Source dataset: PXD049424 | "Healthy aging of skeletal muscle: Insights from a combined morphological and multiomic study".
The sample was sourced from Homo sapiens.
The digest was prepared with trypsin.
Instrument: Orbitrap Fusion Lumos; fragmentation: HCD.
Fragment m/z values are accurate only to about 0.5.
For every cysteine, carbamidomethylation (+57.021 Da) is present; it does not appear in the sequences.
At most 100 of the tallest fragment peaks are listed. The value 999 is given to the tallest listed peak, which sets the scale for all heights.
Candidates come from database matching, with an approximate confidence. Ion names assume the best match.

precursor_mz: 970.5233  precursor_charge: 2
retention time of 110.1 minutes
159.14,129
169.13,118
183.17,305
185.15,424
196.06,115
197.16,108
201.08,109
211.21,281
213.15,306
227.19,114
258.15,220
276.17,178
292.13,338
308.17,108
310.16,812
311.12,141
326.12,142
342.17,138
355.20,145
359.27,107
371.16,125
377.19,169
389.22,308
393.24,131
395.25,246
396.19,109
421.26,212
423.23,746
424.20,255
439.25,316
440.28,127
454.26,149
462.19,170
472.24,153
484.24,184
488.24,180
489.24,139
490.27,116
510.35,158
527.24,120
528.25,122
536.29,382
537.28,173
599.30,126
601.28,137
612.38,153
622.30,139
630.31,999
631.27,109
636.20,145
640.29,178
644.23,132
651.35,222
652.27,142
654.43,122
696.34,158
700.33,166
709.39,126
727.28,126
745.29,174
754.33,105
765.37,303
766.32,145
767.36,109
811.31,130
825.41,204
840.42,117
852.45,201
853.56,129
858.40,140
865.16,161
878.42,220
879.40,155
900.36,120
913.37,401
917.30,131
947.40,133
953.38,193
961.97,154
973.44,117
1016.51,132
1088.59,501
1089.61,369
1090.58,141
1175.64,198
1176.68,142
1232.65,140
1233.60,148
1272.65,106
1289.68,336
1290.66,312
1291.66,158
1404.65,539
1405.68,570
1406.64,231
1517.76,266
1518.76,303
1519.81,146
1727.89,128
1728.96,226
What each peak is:
- a2, 185.15
- b2, 213.15
- y2-H2O, 258.15
- y2, 276.17
- b3-H2O, 292.13
- b3, 310.16
- y3-H2O, 371.16
- y3, 389.22
- a4, 395.25
- b4, 423.23
- b4 M+1, 424.20
- y4, 488.24
- b5, 536.29
- b5 M+1, 537.28
- b6 or y5, 651.35
- y6 or b8, 765.37
- b9, 852.45
- b9 M+1, 853.56
- y7, 878.42
- y7 M+1, 879.40
- y17^2, 913.37
- y9, 1088.59
- y9 M+1, 1089.61
- y10 or b12, 1175.64
- y11, 1232.65
- b13-NH3 or y12-NH3, 1272.65
- y12, 1289.68
- y12 M+1, 1290.66
- y13, 1404.65
- y13 M+1, 1405.68
- y14, 1517.76
- y14 M+1, 1518.76
- y16, 1727.89
Proposed peptides:
1. DPPLIDGGSPIINYVIEK | 99%
Modified residues: none | Calculated mass: 1939.0302 Da | Mass error: +0.9 ppm | Intensity explained: 48% | Bonds covered: 12 of 17 | Source protein: Titin (TTN, Q8WZ42) | Position in protein: 28314-28331 | Precursor neutral mass: 1939.032 Da | Order taken from the database: G8-S9, P10-I11, I12-Y14, E17-K18